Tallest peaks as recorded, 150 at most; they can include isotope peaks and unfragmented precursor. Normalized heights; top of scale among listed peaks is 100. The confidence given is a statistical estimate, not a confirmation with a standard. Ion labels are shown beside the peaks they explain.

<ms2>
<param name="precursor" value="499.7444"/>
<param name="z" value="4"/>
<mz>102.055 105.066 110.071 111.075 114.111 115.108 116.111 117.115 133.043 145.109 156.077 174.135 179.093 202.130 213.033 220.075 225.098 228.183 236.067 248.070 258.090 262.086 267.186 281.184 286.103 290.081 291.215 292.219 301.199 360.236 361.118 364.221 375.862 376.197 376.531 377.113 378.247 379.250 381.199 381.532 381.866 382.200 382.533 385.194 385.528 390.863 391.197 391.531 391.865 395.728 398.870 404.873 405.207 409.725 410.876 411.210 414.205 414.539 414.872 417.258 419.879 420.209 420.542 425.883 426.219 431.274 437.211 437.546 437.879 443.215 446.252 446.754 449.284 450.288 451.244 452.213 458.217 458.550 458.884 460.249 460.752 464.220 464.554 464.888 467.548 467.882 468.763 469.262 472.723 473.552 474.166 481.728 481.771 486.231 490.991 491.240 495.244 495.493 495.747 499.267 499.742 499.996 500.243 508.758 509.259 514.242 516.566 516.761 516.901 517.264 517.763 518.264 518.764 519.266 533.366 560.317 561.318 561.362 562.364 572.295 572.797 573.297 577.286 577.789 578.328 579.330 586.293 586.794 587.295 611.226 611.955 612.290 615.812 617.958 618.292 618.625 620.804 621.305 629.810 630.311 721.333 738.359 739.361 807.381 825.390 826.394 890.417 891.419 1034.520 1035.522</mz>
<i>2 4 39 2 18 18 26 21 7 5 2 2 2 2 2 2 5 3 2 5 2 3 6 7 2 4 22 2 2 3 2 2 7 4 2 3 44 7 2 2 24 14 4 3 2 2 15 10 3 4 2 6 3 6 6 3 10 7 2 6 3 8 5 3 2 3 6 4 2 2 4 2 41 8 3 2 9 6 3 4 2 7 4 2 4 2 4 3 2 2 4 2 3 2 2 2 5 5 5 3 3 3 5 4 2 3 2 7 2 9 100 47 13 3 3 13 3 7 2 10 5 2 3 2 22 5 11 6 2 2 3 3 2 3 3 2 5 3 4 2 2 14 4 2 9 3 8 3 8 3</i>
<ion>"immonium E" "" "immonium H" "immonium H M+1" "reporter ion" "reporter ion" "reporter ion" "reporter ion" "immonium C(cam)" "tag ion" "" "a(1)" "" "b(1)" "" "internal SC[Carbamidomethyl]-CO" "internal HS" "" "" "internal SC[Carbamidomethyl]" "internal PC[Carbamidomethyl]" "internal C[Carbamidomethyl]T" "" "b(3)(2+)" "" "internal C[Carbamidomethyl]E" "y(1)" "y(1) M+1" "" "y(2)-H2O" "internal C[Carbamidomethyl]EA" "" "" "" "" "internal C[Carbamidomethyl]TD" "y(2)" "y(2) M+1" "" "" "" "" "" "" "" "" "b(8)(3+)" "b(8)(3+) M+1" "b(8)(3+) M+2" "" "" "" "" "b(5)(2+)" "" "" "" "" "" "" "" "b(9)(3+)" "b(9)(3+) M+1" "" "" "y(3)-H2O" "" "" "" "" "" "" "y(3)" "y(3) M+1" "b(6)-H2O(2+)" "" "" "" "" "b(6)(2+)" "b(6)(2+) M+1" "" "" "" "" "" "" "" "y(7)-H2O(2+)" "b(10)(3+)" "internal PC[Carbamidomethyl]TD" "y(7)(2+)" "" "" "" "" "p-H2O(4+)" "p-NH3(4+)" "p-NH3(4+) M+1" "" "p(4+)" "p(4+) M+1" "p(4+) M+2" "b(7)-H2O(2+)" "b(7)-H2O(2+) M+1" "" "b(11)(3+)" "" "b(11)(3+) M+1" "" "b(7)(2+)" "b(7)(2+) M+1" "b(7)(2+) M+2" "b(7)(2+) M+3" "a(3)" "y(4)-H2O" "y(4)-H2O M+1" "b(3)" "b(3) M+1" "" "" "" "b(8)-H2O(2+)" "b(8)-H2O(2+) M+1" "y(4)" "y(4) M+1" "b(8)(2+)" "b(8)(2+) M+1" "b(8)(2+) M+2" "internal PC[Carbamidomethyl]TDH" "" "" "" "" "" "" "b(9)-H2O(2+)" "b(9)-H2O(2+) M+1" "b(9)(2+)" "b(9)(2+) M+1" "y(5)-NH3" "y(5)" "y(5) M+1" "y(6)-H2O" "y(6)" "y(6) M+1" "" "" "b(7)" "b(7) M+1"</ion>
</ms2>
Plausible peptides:
* [iTRAQ4plex]-GSK[iTRAQ4plex]PC[Carbamidomethyl]TDHSC[Carbamidomethyl]EASK[iTRAQ4plex] (confidence 99%)
Modified residues: an iTRAQ 4-plex tag on the N-terminus, an iTRAQ 4-plex tag on K3, carbamidomethylation on C5, carbamidomethylation on C10 and an iTRAQ 4-plex tag on K14; Chemical formula: C72[13C]9H134N23[15N]3O28S2; Precursor mass error: -1.5 ppm; Matched intensity: 71%; Protein: Zona pellucida-binding protein 1 (Zpbp, Q62522); Organism: Mus musculus; Measured neutral mass: 1994.948 Da

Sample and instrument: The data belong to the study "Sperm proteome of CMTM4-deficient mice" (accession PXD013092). Species: Mus musculus. The sample: material: sperm; itraq mix: Cmtm4 knockout and wild type. The sample was digested using trypsin. Spectrometer: Q Exactive.